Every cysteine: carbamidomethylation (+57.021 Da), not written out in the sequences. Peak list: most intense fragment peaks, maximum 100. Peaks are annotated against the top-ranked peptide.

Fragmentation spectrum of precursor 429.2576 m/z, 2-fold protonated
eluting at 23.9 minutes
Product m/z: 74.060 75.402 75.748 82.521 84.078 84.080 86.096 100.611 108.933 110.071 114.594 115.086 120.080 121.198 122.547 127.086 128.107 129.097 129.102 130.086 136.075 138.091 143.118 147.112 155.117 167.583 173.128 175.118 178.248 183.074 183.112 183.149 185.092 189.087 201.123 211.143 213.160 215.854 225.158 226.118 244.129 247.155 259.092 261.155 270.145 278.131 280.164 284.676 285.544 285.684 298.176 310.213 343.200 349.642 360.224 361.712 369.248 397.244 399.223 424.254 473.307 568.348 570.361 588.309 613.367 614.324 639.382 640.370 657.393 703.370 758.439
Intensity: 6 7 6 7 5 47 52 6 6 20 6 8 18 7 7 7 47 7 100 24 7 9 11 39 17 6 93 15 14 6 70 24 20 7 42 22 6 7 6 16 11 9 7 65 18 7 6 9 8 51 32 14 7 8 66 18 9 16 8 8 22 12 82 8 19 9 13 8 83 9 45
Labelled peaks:
147.11	y1 +K
261.16	y2 +N
360.22	y3 +V
473.31	y4 +I
570.36	y5 +P
285.68	y5++
657.39	y6 +S
758.44	y7 +T
201.12	b2 +VT
129.10	y1-H2O
130.09	y1-NH3
244.13	y2-NH3
343.20	y3-NH3
639.38	y6-H2O
640.37	y6-NH3
183.11	b2-H2O
270.15	b3-H2O
173.13	a2
183.15	int PI-CO
185.09	int SP
189.09	int TS
211.14	int PI
213.16	int IV
280.16	int SPI-H2O
298.18	int SPI
310.21	int PIV
397.24	int SPIV
399.22	int TSPI
424.25	int PIVN
74.06	immonium T
84.08	immonium K-NH3
86.10	immonium L/I
Top candidate: VTSPIVNK
Confidence: almost certain, 99%
Other contenders: none close
Formula: C38H68N10O12; Monoisotopic mass: 856.5018 Da; Precursor mass error: -1.4 ppm; Matched intensity: 73%; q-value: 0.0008

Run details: Organism: Prevotella intermedia ATCC 25611 = DSM 20706. Sample details: strain: ATCC 25611. The sample was digested using trypsin. Spectra were acquired on Orbitrap Fusion Lumos.